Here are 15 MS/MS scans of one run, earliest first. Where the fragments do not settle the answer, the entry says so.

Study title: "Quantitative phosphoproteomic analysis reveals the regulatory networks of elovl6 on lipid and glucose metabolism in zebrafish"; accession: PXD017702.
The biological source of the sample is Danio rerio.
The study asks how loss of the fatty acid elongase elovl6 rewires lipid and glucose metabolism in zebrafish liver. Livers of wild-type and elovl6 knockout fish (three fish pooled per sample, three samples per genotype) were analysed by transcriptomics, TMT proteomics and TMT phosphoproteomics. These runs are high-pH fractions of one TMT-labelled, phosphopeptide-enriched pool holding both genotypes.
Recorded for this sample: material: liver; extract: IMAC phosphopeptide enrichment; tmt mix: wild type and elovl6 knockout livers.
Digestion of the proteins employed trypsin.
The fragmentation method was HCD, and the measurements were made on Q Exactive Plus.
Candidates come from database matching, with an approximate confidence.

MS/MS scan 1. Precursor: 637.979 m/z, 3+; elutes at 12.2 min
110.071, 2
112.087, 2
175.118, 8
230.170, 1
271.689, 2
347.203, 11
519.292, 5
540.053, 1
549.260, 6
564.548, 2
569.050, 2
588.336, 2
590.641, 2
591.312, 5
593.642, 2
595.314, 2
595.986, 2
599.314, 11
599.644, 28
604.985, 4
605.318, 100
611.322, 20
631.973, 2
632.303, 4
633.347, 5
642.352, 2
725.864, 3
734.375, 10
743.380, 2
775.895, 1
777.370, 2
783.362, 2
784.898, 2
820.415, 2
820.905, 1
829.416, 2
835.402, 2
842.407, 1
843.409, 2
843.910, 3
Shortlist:
#1 [TMT6plex]-RRPGSQGS[Phospho]LDSDTAR	75%
#2 [TMT6plex]-RRPGS[Phospho]QGSLDSDTAR	25%
The site of the modification is ambiguous.
Source protein: Rho GTPase-activating protein 17 (arhgap17b, A0A8M3AXW1); Protein positions: 477-491; Species: Danio rerio; Measured neutral mass: 1910.915 Da
Ion assignments (top candidate): Imm-R-NH3 (112.087); y1 (175.118); intact tag (230.170); b2²⁺ (271.689); y3 (347.203); b8-H3PO4²⁺ (519.292); y5 (549.260); precursor-H3PO4³⁺ (605.318); precursor-H2O³⁺ (631.973); precursor-NH3³⁺ (632.303); b10-H3PO4²⁺ (633.347); b12-H3PO4²⁺ (734.375); y7 (777.370); b12²⁺ (783.362); b13-H3PO4²⁺ (784.898); b14-H3PO4²⁺ (820.415)

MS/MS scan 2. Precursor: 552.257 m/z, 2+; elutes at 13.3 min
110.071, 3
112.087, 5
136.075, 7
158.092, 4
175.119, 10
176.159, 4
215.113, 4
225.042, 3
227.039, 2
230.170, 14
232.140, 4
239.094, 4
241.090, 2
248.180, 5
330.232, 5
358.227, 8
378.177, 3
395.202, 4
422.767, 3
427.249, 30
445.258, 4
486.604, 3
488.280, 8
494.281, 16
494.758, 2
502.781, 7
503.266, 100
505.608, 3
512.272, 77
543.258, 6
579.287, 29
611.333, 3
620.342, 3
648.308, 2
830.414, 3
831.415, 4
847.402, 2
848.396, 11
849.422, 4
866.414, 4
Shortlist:
#1 [TMT6plex]-QS[Phospho]PSYGR	98%
Formula: C41[13C]4H72N12[15N]O17P; Share of listed intensity explained: 57%; Source protein: Hornerin (HRNR, Q86YZ3); Species: Homo sapiens; Measured neutral mass: 1102.499 Da
Ion assignments: Imm-R-NH3 (112.087); Imm-Y (136.075); y1-NH3 (158.092); y1 (175.119); y2-NH3 (215.113); intact tag (230.170); y2 (232.140); a1 (330.232); b1 (358.227); y3-NH3 (378.177); y3 (395.202); b2-H3PO4 (427.249); precursor-H3PO4²⁺ (503.266); y5 (579.287); b4-H3PO4 (611.333); y6-H3PO4 (648.308); b6-H3PO4 (831.415)

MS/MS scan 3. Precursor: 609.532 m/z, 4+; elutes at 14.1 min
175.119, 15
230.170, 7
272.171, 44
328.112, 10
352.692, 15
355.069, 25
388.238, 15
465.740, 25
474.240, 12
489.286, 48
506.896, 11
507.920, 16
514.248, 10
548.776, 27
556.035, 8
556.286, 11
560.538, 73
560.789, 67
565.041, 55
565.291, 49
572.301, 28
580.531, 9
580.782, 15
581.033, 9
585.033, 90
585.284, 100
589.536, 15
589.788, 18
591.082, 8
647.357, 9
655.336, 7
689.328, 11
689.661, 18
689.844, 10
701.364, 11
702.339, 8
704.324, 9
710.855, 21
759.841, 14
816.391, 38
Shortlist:
#1 [TMT6plex]-ATSSAAAERS[Phospho]PS[Phospho]PESTANRR	80%
#2 [TMT6plex]-ATSS[Phospho]AAAERSPS[Phospho]PESTANRR	5%
#3 anything else	15%
The site of the modification is ambiguous.
Source protein: Nuclear speckle splicing regulatory protein 1 (nsrp1, Q568R1); Protein positions: 206-225; Species: Danio rerio; Measured neutral mass: 2434.099 Da
Ion assignments (top candidate): y1 (175.119); intact tag (230.170); y6²⁺ (352.692); y8²⁺ (465.740); b3 (489.286); y10-H3PO4²⁺ (548.776); b10-H3PO4²⁺ (572.301); precursor-H3PO4⁴⁺ (585.033); precursor-H3PO4⁴⁺ iso1 (585.284); b5 (647.357); b12-H3PO4²⁺ (704.324); y7-NH3 (816.391)

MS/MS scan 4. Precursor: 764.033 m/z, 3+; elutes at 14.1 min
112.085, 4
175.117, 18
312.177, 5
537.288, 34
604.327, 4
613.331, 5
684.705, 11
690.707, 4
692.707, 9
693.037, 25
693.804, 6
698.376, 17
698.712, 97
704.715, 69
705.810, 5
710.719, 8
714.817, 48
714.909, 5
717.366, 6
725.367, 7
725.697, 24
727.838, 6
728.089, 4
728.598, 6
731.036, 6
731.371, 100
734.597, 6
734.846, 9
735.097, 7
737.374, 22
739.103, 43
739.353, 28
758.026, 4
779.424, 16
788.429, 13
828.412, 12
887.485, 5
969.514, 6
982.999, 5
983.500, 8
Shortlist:
#1 [TMT6plex]-ENRS[Phospho]PQQRPALS[Phospho]PQHR	90%
Formula: C86[13C]4H151N32[15N]O33P2; Share of listed intensity explained: 35%; Source protein: Serine/threonine-protein kinase PRP4 homolog (prpf4bb, A0AB32TIC0); Protein positions: 353-368; Species: Danio rerio; Measured neutral mass: 2289.077 Da
Ion assignments: Imm-R-NH3 (112.085); y1 (175.117); y2 (312.177); y4 (537.288); b8-H3PO4²⁺ (604.327); b4-H3PO4 (698.376); precursor-H3PO4³⁺ (731.371); b10²⁺ (737.374); y12-NH3²⁺ (739.353); precursor-H2O³⁺ (758.026); b12-H3PO4²⁺ (828.412); y8-H3PO4 (887.485)

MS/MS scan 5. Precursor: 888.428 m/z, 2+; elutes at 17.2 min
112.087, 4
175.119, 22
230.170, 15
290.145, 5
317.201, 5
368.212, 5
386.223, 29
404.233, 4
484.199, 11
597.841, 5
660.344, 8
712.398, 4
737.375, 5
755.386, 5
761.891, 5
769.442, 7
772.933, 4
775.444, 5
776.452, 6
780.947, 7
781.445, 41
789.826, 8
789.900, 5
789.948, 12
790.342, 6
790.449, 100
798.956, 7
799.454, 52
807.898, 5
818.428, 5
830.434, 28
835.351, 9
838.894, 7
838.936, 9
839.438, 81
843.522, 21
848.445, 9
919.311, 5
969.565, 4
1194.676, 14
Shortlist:
#1 [TMT6plex]-SS[Phospho]PQGS[Phospho]PVK[TMT6plex]DR	99%
Formula: C63[13C]8H122N18[15N]2O28P2; Share of listed intensity explained: 38%; Source protein: Tubulin-specific chaperone cofactor E-like protein (tbcelb, A0AC58JMH5); Protein positions: 38-48; Species: Danio rerio; Measured neutral mass: 1774.841 Da
Ion assignments: Imm-R-NH3 (112.087); y1 (175.119); intact tag (230.170); y2 (290.145); b1 (317.201); b2-H3PO4 (386.223); b2 (484.199); y9-H3PO4²⁺ (597.841); b6-H3PO4 (835.351); precursor-H3PO4²⁺ (839.438); y5 (843.522); y7-H3PO4 (969.565); y9-H3PO4 (1194.676)

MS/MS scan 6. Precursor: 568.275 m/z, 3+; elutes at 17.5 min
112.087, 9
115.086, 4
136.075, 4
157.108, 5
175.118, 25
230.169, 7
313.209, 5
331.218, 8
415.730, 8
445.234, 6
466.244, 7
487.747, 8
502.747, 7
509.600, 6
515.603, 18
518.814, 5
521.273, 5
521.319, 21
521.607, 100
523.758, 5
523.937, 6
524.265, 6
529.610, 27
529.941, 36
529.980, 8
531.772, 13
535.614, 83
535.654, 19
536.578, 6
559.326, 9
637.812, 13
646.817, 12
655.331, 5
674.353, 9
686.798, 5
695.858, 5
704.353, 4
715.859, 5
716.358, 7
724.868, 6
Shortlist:
#1 [TMT6plex]-LSEDRYS[Phospho]PDRR	99%
Formula: C65[13C]4H113N21[15N]O26P; Share of listed intensity explained: 41%; Source protein: Regulating synaptic membrane exocytosis protein 2 isoform X41 (rims2b, A0AC58I0D6); Protein positions: 453-463; Species: Danio rerio; Measured neutral mass: 1701.803 Da
Ion assignments: Imm-R-NH3 (112.087); Imm-Y (136.075); y1-H2O (157.108); y1 (175.118); intact tag (230.169); y2-H2O (313.209); y2 (331.218); b5²⁺ (415.730); y7-H3PO4²⁺ (466.244); y8-H3PO4²⁺ (523.758); b7-H3PO4²⁺ (531.772); precursor-H3PO4³⁺ (535.614); b3 (559.326); b9-H3PO4²⁺ (637.812); b4 (674.353); b9²⁺ (686.798); b10-H3PO4²⁺ (715.859); b10-H3PO4²⁺ iso1 (716.358)

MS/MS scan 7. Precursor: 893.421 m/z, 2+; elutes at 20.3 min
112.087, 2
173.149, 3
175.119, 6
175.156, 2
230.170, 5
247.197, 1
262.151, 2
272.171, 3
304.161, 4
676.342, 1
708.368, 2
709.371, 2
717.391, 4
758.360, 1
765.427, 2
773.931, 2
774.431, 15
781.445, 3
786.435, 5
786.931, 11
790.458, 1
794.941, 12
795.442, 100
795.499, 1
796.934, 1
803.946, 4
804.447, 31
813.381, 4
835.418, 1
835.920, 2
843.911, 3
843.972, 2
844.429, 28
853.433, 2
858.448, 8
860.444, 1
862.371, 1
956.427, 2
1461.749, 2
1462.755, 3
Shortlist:
#1 [TMT6plex]-S[Phospho]FS[Phospho]REK[TMT6plex]EER	90%
Formula: C64[13C]8H120N18[15N]2O28P2; Share of listed intensity explained: 16%; Source protein: Eukaryotic translation initiation factor 4 gamma 1-like isoform X1 (eif4g1b, A0AC58HE06); Protein positions: 1264-1272; Species: Danio rerio; Measured neutral mass: 1784.827 Da
Ion assignments: Imm-R-NH3 (112.087); y1 (175.119); intact tag (230.170); y2 (304.161); y4 (790.458); precursor-H3PO4²⁺ (844.429)

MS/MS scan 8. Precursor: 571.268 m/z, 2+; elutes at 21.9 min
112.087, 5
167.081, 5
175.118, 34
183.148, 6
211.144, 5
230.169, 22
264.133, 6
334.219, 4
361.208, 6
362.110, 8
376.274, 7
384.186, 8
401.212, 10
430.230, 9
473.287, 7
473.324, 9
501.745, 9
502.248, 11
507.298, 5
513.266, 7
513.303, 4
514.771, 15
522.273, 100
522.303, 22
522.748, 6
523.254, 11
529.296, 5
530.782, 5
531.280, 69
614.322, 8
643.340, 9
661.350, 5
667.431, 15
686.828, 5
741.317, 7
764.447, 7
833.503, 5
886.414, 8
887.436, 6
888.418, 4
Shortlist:
#1 [TMT6plex]-MS[Phospho]VNPER	99%
Formula: C41[13C]4H78N12[15N]O17PS; Share of listed intensity explained: 44%; Source protein: Caveolae-associated protein 1b (cavin1b, A6NA21); Protein positions: 329-335; Species: Danio rerio; Measured neutral mass: 1140.521 Da
Ion assignments: Imm-R-NH3 (112.087); y1 (175.118); intact tag (230.169); b1 (361.208); y3-NH3 (384.186); y3 (401.212); b2-H3PO4 (430.230); precursor-H3PO4²⁺ (522.273); b3-H3PO4 (529.296); y5 (614.322); b4-H3PO4 (643.340); b4 (741.317)

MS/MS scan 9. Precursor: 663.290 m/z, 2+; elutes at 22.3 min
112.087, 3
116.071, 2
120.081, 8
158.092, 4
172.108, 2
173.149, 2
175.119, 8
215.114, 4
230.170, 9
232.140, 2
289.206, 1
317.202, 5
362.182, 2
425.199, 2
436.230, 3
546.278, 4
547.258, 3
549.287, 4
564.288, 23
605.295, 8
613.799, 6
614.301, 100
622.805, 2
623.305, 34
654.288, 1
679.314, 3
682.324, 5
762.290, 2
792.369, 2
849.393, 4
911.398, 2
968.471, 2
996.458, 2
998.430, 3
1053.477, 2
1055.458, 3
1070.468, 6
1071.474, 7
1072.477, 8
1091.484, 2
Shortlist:
#1 [TMT6plex]-SYS[Phospho]DQGFGR	98%
Formula: C51[13C]4H82N14[15N]O21P; Share of listed intensity explained: 67%; Source protein: Mitochondrial fission factor (prrg3, A0AB32TEC9); Protein positions: 111-119; Species: Danio rerio; Measured neutral mass: 1324.565 Da
Ion assignments: Imm-R-NH3 (112.087); Imm-F (120.081); y1-NH3 (158.092); y1 (175.119); y2-NH3 (215.114); intact tag (230.170); y2 (232.140); a1 (289.206); b1 (317.202); y3-NH3 (362.182); y4 (436.230); y5-NH3 (547.258); b3-H3PO4 (549.287); y5 (564.288); precursor-H3PO4²⁺ (614.301); precursor-H2O²⁺ (654.288); y6 (679.314); b4 (762.290); b5-H3PO4 (792.369); b6-H3PO4 (849.393); y8-H3PO4 (911.398); b7-H3PO4 (996.458); b8-H3PO4 (1053.477)

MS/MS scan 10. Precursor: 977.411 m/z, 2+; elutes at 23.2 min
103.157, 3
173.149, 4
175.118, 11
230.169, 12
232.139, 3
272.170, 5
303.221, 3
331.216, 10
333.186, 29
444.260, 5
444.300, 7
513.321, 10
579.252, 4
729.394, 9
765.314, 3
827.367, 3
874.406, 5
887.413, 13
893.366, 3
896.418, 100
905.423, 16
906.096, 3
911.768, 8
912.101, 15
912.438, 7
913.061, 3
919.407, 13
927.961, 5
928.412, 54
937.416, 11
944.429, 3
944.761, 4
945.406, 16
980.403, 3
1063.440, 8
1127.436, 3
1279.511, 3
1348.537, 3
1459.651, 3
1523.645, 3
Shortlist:
#1 [TMT6plex]-TLS[Phospho]TDM[Oxidation]SQGEMDTGR	90%
#2 [TMT6plex]-TLST[Phospho]DM[Oxidation]SQGEMDTGR	5%
The site of the modification is ambiguous.
Formula: C70[13C]4H126N20[15N]O34PS2; Share of listed intensity explained: 46%; Source protein: R3H domain-containing protein 1 isoform X1 (r3hdm1, A0AC58IGU8); Protein positions: 1018-1032; Species: Danio rerio; Measured neutral mass: 1952.807 Da
Ion assignments (top candidate): y1 (175.118); intact tag (230.169); y2 (232.139); a1 (303.221); b1 (331.216); y3 (333.186); b2 (444.300); b3-H3PO4 (513.321); y5 (579.252); b5-H3PO4 (729.394); y7 (765.314); b5 (827.367); y8 (893.366); precursor-H3PO4²⁺ (928.412); precursor-CH4SO²⁺ (945.406); y9 (980.403); y10-CH4SO (1063.440); y10 (1127.436); y12-CH4SO (1279.511); b12-H3PO4 (1523.645)

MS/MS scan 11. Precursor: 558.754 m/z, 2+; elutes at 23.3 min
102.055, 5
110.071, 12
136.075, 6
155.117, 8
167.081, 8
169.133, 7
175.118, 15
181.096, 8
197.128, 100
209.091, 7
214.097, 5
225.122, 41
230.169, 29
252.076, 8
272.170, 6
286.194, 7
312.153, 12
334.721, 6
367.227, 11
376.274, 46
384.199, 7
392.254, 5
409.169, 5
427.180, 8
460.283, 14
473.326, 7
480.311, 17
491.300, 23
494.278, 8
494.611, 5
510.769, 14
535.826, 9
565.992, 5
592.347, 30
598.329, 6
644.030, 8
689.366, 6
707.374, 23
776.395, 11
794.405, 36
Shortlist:
#1 [Acetyl]-S[Phospho]LSDTDK[TMT6plex]	98%
Formula: C40[13C]4H75N9[15N]O21P; Share of listed intensity explained: 44%; Source protein: Hemoglobin subunit alpha (hbaa1, Q90487); Protein positions: 2-8; Species: Danio rerio; Measured neutral mass: 1115.493 Da
Ion assignments: b2-H3PO4 (225.122); intact tag (230.169); b3-H3PO4 (312.153); y1 (376.274); b4-H3PO4 (427.180); y2 (491.300); y3 (592.347); y4-H2O (689.366); y4 (707.374); y5-H2O (776.395); y5 (794.405)

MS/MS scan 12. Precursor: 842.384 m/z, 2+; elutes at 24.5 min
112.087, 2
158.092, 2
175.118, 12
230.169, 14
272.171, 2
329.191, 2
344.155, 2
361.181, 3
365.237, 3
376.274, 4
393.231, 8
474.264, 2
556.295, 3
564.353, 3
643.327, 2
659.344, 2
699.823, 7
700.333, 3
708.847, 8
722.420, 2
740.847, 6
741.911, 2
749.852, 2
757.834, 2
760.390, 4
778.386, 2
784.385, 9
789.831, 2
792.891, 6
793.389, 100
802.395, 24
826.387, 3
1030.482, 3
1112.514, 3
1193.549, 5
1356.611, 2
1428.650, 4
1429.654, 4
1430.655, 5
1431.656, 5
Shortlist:
#1 [TMT6plex]-YYSGGS[Phospho]TGQIGER	95%
Formula: C66[13C]4H108N18[15N]O27P; Share of listed intensity explained: 62%; Source protein: E3 ubiquitin-protein ligase ZNRF1 (znrf2a, B8JKY5); Protein positions: 34-46; Species: Danio rerio; Measured neutral mass: 1682.753 Da
Ion assignments: Imm-R-NH3 (112.087); y1-NH3 (158.092); y1 (175.118); intact tag (230.169); y3-NH3 (344.155); y3 (361.181); a1 (365.237); b1 (393.231); y4 (474.264); b2 (556.295); b3 (643.327); y6 (659.344); y7 (760.390); precursor-H3PO4²⁺ (793.389); b6-H3PO4 (826.387); y11-H3PO4 (1030.482); b9-H3PO4 (1112.514); y12-H3PO4 (1193.549)

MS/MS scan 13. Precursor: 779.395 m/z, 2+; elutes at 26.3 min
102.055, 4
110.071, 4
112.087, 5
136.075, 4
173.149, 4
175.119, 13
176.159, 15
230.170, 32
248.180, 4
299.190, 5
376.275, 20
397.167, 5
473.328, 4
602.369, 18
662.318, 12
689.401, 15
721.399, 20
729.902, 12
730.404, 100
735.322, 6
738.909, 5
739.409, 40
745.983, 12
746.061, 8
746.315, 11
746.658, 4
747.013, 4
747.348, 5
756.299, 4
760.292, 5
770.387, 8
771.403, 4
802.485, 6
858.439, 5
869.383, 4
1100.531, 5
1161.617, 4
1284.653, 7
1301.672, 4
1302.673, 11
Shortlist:
#1 [TMT6plex]-S[Phospho]TEELSPEK[TMT6plex]	99%
Formula: C58[13C]8H111N12[15N]2O26P; Share of listed intensity explained: 50%; Source protein: Erbin isoform X1 (erbin, A0A8M2B233); Protein positions: 869-877; Species: Danio rerio; Measured neutral mass: 1556.775 Da
Ion assignments: Imm-E (102.055); intact tag (230.170); y1 (376.275); b1 (397.167); y3 (602.369); y4 (689.401); precursor-H3PO4²⁺ (730.404); b4 (756.299); precursor-H2O²⁺ (770.387); b5-H3PO4 (771.403); y5 (802.485); b6-H3PO4 (858.439); b5 (869.383); y8 (1161.617)

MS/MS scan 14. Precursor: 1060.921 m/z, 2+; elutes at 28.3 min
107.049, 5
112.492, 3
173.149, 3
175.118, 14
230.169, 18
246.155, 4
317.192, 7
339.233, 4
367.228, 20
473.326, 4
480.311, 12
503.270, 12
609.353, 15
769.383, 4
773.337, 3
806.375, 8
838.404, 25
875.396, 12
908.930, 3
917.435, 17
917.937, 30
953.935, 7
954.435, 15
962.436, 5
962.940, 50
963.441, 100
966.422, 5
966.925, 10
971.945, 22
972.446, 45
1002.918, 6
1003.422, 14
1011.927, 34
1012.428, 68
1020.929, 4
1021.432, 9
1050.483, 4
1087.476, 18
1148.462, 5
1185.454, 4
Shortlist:
#1 [TMT6plex]-HLEC[Carbamidomethyl]S[Phospho]PDS[Phospho]SSEWAAR	90%
#2 [TMT6plex]-HLEC[Carbamidomethyl]S[Phospho]PDSS[Phospho]SEWAAR	5%
The site of the modification is ambiguous.
Formula: C79[13C]4H128N23[15N]O35P2S; Share of listed intensity explained: 45%; Source protein: RNA-binding protein 15 (rbm15, F1RCY7); Protein positions: 567-581; Species: Danio rerio; Measured neutral mass: 2119.827 Da
Ion assignments (top candidate): y1 (175.118); intact tag (230.169); y2 (246.155); y3 (317.192); a1 (339.233); b1 (367.228); b2 (480.311); y4 (503.270); b3 (609.353); b4 (769.383); y7 (806.375); b5-H3PO4 (838.404); y8-H3PO4 (875.396); precursor-H3PO4²⁺ (1011.927); precursor-H3PO4²⁺ iso1 (1012.428); b7-H3PO4 (1050.483); y10-H3PO4 (1087.476); b7 (1148.462); y10 (1185.454)

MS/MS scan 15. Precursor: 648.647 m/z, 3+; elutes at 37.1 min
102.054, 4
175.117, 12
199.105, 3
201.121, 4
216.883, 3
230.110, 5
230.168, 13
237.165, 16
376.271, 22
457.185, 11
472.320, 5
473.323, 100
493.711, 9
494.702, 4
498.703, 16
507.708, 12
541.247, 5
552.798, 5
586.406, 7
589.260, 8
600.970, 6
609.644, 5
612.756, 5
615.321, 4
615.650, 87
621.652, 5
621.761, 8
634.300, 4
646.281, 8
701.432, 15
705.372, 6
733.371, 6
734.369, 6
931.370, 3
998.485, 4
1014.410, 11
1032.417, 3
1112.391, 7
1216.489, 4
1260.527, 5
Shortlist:
#1 [TMT6plex]-EDDGTS[Phospho]DTIDIPK[TMT6plex]	65%
#2 [TMT6plex]-EDDGT[Phospho]SDTIDIPK[TMT6plex]	30%
The site of the modification is ambiguous.
Source protein: Catenin delta-1 isoform X1 (ctnnd1, A0A8M9Q686); Protein positions: 626-638; Species: Danio rerio; Measured neutral mass: 1942.919 Da
Ion assignments (top candidate): Imm-E (102.054); intact tag (230.168); y2²⁺ (237.165); y1 (376.271); y2 (473.323); y3 (586.406); b3 (589.260); b4 (646.281); y4 (701.432); b7-H3PO4 (931.370); b8-H3PO4 (1032.417); b8-H2O (1112.391); b10-H3PO4 (1260.527)